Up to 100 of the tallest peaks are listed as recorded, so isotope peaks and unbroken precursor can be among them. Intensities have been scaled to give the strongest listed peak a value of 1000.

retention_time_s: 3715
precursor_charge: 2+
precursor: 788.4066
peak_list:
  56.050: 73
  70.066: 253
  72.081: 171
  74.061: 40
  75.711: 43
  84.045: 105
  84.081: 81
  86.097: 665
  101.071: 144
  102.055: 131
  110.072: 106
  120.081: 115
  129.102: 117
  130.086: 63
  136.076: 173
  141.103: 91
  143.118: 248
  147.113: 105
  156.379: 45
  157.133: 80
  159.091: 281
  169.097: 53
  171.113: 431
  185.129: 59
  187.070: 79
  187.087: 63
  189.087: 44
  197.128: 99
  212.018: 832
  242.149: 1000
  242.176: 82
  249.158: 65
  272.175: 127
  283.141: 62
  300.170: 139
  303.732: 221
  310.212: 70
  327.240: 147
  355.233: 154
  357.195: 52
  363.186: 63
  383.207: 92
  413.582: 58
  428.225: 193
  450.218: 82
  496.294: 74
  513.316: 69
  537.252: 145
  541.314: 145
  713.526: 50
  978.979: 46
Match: GIALWIGDNVSSTDK (confidence 99%)
Share of listed intensity explained: 57%; Bonds covered: 8 of 14; Neutral mass: 1574.799 Da; Termini: one end was not made by the enzyme
Annotation: immonium V (72.08); immonium T (74.06); immonium K-NH3 (84.08); immonium L/I (86.10); y1-H2O (129.10); y1-NH3 (130.09); a2 (143.12); y1 (147.11); IA-CO internal (157.13); immonium W (159.09); b2 (171.11); IA internal (185.13); ST internal (189.09); b3 (242.15); LW-CO internal (272.18); LW internal (300.17); a4 (327.24); b4 (355.23); WIG internal (357.20); y3 (363.19); y4 (450.22); a5 (513.32); y5 (537.25); b5 (541.31)

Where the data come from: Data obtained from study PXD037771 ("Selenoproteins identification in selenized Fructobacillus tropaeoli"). Species of origin: Fructobacillus tropaeoli. Recorded for this sample: strain: CRL 2034; material: cell-free extract; medium: MRSf; time: 24 h growth; extract: size-exclusion chromatography selenium peak fraction, trypsin digest. The protein sample was treated with trypsin for digestion. Fragment spectra were generated by HCD and measured on Q Exactive HF.